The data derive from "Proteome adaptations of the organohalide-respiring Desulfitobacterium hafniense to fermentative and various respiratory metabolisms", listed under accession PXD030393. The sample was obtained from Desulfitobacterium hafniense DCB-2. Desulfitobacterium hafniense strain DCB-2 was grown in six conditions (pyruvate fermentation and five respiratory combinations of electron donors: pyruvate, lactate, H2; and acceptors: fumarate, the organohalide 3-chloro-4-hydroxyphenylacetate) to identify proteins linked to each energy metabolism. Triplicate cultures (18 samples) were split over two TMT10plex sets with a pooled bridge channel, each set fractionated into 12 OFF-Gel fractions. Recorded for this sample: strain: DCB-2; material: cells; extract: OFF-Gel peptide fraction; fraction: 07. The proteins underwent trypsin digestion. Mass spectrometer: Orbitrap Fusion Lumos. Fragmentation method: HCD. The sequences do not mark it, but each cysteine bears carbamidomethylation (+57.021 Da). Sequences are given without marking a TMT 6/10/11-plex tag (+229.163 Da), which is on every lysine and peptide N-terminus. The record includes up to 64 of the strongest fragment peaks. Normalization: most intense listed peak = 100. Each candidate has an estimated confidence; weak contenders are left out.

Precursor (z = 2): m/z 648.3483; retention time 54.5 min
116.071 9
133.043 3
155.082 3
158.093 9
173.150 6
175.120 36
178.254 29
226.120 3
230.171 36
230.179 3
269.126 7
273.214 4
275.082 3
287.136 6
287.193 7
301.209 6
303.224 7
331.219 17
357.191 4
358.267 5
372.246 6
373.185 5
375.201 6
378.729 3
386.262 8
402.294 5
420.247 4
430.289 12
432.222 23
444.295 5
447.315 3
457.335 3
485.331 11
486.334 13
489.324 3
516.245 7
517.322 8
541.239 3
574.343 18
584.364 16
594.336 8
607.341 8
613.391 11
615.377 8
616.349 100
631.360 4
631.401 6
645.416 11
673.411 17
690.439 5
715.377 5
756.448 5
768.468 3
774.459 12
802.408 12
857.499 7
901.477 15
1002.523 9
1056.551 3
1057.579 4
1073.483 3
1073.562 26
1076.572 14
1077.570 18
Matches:
- TVSGVTM(+15.99)AER 0.99
Mods: oxidation on M7; Chemical formula: C50[13C]4H95N14[15N]O19S; Theoretical neutral mass: 1294.6754 Da; Precursor error: +5.1 ppm; Intensity explained: 52%; Backbone bonds with an ion: 8 of 9; Species: Desulfitobacterium hafniense; Precursor neutral mass: 1294.682 Da; Termini: one end was not made by the enzyme; Order not fixed by the main ion series: A8-E9
Ions assigned: p-CH4SO++ 616.35, y1 175.12, whole tag 230.17, b4 574.34, b1 331.22, b5 673.41, y9-CH4SO 901.48, y8-CH4SO 802.41, b6 774.46, b2 430.29, a5 645.42, y1-NH3 158.09, b3 517.32, a1 303.22, b7-CH4SO 857.50, y2-NH3 287.14, y3 375.20, a2 402.29, b6-H2O 756.45, y7-CH4SO 715.38, b9-CH4SO 1057.58, y3-H2O 357.19, a3 489.32